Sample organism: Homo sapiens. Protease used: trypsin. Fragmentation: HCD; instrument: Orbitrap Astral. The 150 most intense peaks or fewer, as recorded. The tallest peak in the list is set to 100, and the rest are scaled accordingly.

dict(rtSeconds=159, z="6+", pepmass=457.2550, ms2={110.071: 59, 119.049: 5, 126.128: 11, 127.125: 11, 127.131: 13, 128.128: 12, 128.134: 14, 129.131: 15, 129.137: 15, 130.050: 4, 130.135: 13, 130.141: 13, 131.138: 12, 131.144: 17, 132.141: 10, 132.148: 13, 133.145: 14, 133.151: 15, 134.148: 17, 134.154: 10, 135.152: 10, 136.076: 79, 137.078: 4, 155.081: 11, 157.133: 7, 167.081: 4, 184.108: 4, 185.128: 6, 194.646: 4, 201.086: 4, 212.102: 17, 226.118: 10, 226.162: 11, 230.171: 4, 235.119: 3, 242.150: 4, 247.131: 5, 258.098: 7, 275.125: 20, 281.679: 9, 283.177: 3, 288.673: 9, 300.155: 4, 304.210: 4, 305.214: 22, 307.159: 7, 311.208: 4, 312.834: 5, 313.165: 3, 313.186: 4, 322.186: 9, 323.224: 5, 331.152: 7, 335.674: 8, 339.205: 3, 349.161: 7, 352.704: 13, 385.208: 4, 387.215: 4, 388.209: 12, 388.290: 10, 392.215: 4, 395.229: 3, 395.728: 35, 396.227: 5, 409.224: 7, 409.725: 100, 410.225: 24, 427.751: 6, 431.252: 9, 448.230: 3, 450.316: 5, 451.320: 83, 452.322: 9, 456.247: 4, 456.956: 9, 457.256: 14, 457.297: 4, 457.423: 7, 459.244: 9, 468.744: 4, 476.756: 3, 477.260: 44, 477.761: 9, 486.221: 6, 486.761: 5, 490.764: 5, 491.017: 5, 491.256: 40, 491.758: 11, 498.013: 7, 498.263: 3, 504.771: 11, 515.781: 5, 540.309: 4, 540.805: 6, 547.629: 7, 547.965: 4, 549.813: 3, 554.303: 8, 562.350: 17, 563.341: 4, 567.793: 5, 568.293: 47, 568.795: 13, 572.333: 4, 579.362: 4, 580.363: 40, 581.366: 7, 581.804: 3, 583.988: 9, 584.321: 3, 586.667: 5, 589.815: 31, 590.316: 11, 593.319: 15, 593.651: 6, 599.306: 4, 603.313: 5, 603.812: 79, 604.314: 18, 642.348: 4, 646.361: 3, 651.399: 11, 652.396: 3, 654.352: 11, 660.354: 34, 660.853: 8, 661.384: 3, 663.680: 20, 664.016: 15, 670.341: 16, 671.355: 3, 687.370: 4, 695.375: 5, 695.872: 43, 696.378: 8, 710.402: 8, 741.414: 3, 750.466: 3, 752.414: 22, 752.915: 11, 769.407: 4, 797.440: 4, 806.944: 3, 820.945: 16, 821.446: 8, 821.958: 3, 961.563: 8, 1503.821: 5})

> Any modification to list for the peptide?
Yes - a TMTpro tag on the N-terminus and a TMTpro tag on K19.

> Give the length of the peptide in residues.
The peptide has 19 residues.

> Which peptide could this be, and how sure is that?
(+304.21)-RDQNYPGAIAIHHPNVAEK(+304.21) [confident, 99%]

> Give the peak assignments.
110.071 imm(H)
126.128 tag reporter
127.125 tag reporter
127.131 tag reporter
128.128 tag reporter
128.134 tag reporter
129.131 tag reporter
129.137 tag reporter
130.135 tag reporter
130.141 tag reporter
131.138 tag reporter
131.144 tag reporter
132.141 tag reporter
132.148 tag reporter
133.145 tag reporter
133.151 tag reporter
134.148 tag reporter
134.154 tag reporter
135.152 tag reporter
136.076 imm(Y)
137.078 imm(Y) M+1
155.081 int(PG)
157.133 int(AI-CO)
184.108 int(PN-CO)
185.128 int(AI)
201.086 int(AE)
212.102 int(PN)
226.118 int(PGA)
226.162 y1(2+)
235.119 int(HP)
242.150 int(GAI)
247.131 int(HH-CO)
275.125 int(HH)
281.679 y2-H2O(2+)
288.673 b2(2+)
300.155 int(VAE)
305.214 intact tag
313.186 int(GAIA)
322.186 int(AIH)
349.161 int(HPN)
352.704 b3(2+)
388.209 int(IHH)
409.725 b4(2+)
410.225 b4(2+) M+1
448.230 int(HPNV)
451.320 y1
452.322 y1 M+1
457.256 p(6+)
457.423 p(6+) M+1
459.244 int(AIHH)
486.221 int(HHPN)
491.256 b5(2+)
491.758 b5(2+) M+1
540.805 y7-H2O(2+)
547.629 b12(3+)
547.965 b12(3+) M+1
549.813 y7(2+)
562.350 y2-H2O
568.293 b7(2+)
568.795 b7(2+) M+1
580.363 y2
581.366 y2 M+1
586.667 y14(3+)
593.319 b13(3+)
593.651 b13(3+) M+1
603.812 b8(2+)
604.314 b8(2+) M+1
651.399 y3
652.396 y3 M+1
660.354 b9(2+)
660.853 b9(2+) M+1
663.680 b15(3+)
664.016 b15(3+) M+1
687.370 b3-NH3
695.872 b10(2+)
696.378 b10(2+) M+1
710.402 y10(2+)
750.466 y4
752.414 b11(2+)
752.915 b11(2+) M+1
820.945 b12(2+)
821.446 b12(2+) M+1
961.563 y6
1503.821 b11

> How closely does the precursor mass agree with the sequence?
The calculated m/z equals 457.2558; accordingly, the error equals -1.7 ppm.

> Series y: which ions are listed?
y1, y2, y3, y4, y6, y7, y10 and y14.

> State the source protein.
Protease 1 (P15636, Achromobacter lyticus), residues 342 to 360.